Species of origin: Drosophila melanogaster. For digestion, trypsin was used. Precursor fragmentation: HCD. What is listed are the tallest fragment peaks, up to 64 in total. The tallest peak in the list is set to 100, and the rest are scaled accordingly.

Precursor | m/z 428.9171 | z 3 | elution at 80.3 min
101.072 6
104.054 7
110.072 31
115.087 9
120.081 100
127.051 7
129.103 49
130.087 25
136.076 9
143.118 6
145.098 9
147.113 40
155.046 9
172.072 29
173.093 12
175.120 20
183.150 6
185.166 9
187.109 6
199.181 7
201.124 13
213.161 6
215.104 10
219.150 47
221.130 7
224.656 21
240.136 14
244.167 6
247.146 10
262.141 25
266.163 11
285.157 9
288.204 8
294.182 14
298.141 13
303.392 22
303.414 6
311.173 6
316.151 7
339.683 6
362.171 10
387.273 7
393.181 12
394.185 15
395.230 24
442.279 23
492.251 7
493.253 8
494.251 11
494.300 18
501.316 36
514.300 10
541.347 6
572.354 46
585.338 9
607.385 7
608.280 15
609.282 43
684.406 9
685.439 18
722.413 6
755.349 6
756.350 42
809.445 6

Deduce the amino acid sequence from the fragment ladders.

Precursor: m/z 428.9171; charge: 3+; neutral mass: 1283.729 Da.

y ladder, read from the C-terminal end, beginning with water plus a proton (19.018):
y1 147.113: +128.095 = K
y2 294.182: +147.069 = F
y3 395.230: +101.048 = T
y4 494.300: +99.070 = V
y5 607.385: +113.085 = L/I
y6 722.413: +115.028 = D
y7 809.445: +87.032 = S
From the end of the y ladder to the whole peptide (MH+): 475.29 = a gap that this step does not resolve

Putting the steps together: (475.29 Da)SDLVTFK. This is not a full sequence. Read L as L or I.

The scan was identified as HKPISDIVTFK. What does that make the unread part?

475.29 Da is HKPI, whose residues add up to 475.291.
The whole peptide comes to 1283.724 Da, against 1283.729 measured.

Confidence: firm
Peak identities: 110.072 = imm. H, 120.081 = imm. F, 129.103 = y_1-H2O, 130.087 = y_1-NH3, 147.113 = y_1, 266.163 = b_2, 294.182 = y_2, 298.141 = internal-ISD-H2O, 316.151 = internal-ISD, 339.683 = b_6²⁺, 395.230 = y_3, 494.300 = y_4, 607.385 = y_5, 722.413 = y_6, 809.445 = y_7